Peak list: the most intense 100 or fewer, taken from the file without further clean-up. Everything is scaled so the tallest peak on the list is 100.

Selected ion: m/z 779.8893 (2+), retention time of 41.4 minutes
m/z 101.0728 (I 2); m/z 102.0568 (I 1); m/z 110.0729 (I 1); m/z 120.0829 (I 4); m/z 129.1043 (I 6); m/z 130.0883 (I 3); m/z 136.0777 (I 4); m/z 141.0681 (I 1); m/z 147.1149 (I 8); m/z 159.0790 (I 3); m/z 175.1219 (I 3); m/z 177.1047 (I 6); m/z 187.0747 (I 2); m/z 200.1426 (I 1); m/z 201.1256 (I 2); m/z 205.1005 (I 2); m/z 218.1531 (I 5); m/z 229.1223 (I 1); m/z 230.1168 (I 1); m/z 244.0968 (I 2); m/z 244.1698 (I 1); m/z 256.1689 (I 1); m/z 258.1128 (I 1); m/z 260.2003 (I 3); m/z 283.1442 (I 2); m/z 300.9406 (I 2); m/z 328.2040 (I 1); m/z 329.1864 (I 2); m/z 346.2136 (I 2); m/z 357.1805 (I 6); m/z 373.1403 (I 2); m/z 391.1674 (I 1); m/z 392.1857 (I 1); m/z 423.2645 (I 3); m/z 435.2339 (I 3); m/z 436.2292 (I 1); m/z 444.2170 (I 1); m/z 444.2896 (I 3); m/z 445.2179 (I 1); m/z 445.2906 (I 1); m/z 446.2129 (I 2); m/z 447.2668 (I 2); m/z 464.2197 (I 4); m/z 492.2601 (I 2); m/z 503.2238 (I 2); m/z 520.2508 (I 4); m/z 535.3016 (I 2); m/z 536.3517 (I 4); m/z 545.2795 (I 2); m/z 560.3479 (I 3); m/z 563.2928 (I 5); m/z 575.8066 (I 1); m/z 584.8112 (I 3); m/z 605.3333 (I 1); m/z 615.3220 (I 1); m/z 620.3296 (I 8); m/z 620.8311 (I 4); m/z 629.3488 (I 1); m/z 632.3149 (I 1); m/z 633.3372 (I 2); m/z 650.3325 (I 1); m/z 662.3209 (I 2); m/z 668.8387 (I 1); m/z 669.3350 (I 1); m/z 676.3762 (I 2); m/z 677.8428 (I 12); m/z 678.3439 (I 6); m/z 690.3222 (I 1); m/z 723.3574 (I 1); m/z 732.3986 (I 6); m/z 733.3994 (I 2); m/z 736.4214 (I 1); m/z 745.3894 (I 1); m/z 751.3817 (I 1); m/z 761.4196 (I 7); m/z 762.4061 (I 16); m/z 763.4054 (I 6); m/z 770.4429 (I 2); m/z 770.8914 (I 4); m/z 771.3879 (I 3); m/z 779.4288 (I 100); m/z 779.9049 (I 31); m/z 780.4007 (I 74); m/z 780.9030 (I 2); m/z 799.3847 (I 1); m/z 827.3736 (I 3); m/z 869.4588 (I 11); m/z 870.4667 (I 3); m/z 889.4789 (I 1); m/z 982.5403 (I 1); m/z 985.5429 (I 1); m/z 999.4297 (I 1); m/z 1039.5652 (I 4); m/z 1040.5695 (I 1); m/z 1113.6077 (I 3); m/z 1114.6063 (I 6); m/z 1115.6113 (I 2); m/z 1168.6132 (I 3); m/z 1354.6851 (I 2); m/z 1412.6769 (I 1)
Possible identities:
  GFN(+0.98)AEGIHGDLTQAK | confident
Mods: deamidation on N3 | Error: +13.9 ppm | Intensity explained: 30% | Backbone bonds with an ion: 13 of 14 | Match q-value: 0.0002 | From protein: DEAD-box ATP-dependent RNA helicase CshA (cshA, A0A2X0QDV6) | Location: 264-278 | Species: Brochothrix thermosphacta | Measured neutral mass: 1557.764 Da | Order taken from the database: G9-D10
Explained peaks: 101.0728 is imm Q, 102.0568 is imm E, 110.0729 is imm H, 120.0829 is imm F, 129.1043 is y(1)-H2O, 130.0883 is y(1)-NH3, 147.1149 is y(1), 177.1047 is a(2), 200.1426 is y(2)-H2O, 201.1256 is y(2)-NH3, 205.1005 is b(2), 218.1531 is y(2), 258.1128 is AEG internal, 328.2040 is y(3)-H2O, 329.1864 is y(3)-NH3, 346.2136 is y(3), 373.1403 is N(+0.98)AEG internal, 391.1674 is b(4), 435.2339 is y(8)²⁺, 447.2668 is y(4), 560.3479 is y(5), 575.8066 is y(11)-H2O²⁺, 584.8112 is y(11)²⁺, 620.3296 is y(12)²⁺, 620.8311 is y(12)²⁺ 13C, 662.3209 is a(7), 668.8387 is y(13)-H2O²⁺, 669.3350 is y(13)-H2O²⁺ 13C, 677.8428 is y(13)²⁺, 678.3439 is y(13)²⁺ 13C, 690.3222 is b(7), 732.3986 is y(7), 733.3994 is y(7) 13C, 751.3817 is y(14)²⁺, 770.8914 is p-H2O²⁺, 771.3879 is p-H2O²⁺ 13C, 799.3847 is a(8), 827.3736 is b(8), 869.4588 is y(8), 870.4667 is y(8) 13C, 982.5403 is y(9), 999.4297 is b(10), 1039.5652 is y(10), 1040.5695 is y(10) 13C, 1168.6132 is y(11), 1354.6851 is y(13), 1412.6769 is b(14)

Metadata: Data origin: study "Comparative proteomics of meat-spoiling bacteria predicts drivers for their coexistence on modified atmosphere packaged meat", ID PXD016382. The digestion used trypsin. Recorded with HCD fragmentation (instrument: Q Exactive HF-X).